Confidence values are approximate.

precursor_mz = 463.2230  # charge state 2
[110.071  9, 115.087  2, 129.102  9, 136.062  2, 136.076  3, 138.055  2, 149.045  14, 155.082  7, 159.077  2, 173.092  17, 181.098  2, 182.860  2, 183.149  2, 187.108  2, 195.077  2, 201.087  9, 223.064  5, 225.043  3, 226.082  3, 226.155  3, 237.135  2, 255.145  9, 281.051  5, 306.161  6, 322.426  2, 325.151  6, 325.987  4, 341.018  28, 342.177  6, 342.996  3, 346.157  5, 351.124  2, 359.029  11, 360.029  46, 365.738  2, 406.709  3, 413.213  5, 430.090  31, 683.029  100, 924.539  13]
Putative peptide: AENPTASHV (0.99)
Monoisotopic mass: 924.4301 Da
Precursor mass error: +1.4 ppm
Matched intensity: 16%
Protein: T-cell surface glycoprotein CD5 (CD5, P06127)
Location: 441-449
Organism: Homo sapiens
Peak identities: 255.145 y2 +HV; 342.177 y3 +S; 413.213 y4 +A; 306.161 y6(2+) +PT; 201.087 b2 +AE; 237.135 y2-18; 173.092 a2; 110.071 imm(H)

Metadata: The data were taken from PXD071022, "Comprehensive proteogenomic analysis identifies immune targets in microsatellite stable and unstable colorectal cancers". Taxonomy: Homo sapiens. The workflow contained no protease digestion step. The data come from Orbitrap Ascend.